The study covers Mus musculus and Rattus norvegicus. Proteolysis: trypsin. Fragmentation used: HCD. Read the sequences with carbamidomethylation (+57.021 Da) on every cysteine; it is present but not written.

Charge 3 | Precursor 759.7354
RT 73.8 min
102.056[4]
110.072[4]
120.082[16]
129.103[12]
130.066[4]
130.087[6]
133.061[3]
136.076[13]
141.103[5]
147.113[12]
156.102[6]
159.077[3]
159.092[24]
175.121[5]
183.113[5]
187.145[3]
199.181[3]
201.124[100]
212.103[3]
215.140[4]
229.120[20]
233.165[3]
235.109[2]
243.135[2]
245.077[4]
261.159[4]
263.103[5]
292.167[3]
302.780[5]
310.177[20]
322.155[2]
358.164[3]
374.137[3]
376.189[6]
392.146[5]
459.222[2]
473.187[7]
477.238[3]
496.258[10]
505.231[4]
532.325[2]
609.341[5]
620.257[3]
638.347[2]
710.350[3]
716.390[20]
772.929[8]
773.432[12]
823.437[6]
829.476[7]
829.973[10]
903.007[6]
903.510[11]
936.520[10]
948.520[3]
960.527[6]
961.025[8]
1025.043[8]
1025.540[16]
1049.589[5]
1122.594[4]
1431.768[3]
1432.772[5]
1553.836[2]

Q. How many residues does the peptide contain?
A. Residues: 18.

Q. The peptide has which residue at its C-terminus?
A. K, that is, lysine.

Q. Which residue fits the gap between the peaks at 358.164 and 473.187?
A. Gap 115.023: aspartate (D), residue mass 115.027.

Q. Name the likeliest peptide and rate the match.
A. DIEDFLLPTREPEILWYK, 0.99

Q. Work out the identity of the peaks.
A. 201.124 a2, 159.092 immonium W, 229.120 b2, 716.390 y11²⁺, 310.177 y2, 120.082 immonium F, 1025.540 y16²⁺ M+1, 136.076 immonium Y, 129.103 y1-H2O, 147.113 y1, 773.432 y12²⁺ M+1, 903.510 y14²⁺ M+1, 496.258 y3, 829.973 y13²⁺ M+1, 961.025 y15²⁺ M+1, 772.929 y12²⁺, 1025.043 y16²⁺, 829.476 y13²⁺, 473.187 b4, 960.527 y15²⁺, 130.087 y1-NH3, 903.007 y14²⁺, 376.189 internal DFL, 263.103 internal DF, 609.341 y4, 392.146 internal EDF, 1432.772 y11 M+1, 245.077 internal ED, 102.056 immonium E, 505.231 internal IEDF, 215.140 internal IE-CO, 261.159 internal FL, 620.257 b5, 710.350 internal PTREPE, 358.164 b3, 1431.768 y11, 948.520 y7, 374.137 internal EDF-H2O, 292.167 y2-H2O, 233.165 internal FL-CO, 235.109 internal DF-CO, 243.135 internal IE

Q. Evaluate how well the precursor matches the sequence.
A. We calculate m/z 759.7316, so the error is +5.0 ppm.

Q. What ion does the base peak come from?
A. m/z 201.124 is due to a2, that is, the first 2 residues (DI), charge 1+, minus CO.